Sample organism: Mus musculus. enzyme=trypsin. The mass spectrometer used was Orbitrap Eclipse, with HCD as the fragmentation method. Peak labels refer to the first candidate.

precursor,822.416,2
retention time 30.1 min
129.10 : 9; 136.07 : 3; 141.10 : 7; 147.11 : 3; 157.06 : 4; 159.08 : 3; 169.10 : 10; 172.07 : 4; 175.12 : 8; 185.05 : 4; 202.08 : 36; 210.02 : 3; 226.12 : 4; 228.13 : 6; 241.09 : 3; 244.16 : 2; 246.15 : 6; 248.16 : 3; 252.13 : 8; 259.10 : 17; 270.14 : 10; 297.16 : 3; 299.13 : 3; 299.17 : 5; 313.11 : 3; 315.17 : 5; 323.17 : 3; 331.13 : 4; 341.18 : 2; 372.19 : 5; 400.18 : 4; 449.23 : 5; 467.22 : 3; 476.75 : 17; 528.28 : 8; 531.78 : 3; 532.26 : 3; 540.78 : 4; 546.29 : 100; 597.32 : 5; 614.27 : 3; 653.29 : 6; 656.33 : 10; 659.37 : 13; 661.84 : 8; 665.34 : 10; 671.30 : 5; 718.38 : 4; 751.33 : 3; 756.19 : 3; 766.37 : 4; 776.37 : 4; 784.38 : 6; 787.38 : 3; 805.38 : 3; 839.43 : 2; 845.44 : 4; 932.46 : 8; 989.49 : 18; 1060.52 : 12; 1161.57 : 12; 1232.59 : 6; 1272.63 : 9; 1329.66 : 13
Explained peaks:
546.29,y(6)
202.08,b(2)
989.49,y(10)
1329.66,y(14)
659.37,y(7)
1060.52,y(11)
1161.57,y(12)
665.34,y(14)++
270.14,PAT internal
656.33,y(14)-H2O++
169.10,PA internal
129.10,y(1)-H2O
528.28,y(6)-H2O
932.46,y(9)
252.13,PAT-H2O internal
141.10,PA-CO internal
228.13,NL internal
315.17,b(3)
449.23,y(5)
400.18,PGGST internal
845.44,y(8)
331.13,GSE[Carbamidomethyl] internal
185.05,b(2)-NH3
299.13,PGGS internal
147.11,y(1)
297.16,b(3)-H2O
248.16,y(2)
313.11,GSE[Carbamidomethyl]-H2O internal
341.18,PATA internal
Top hit: SNLPATAGSE[Carbamidomethyl]IPGGSTK (confidence 90%)
Molecular formula: C68H114N20O27 | Calculated mass: 1642.8162 Da | Backbone bonds with an ion: 12 of 16 | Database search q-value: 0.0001 | Source protein: Tight junction protein 2 (Tjp2, Q9Z0U1) | Position in protein: 994-1010 | Organism: Mus musculus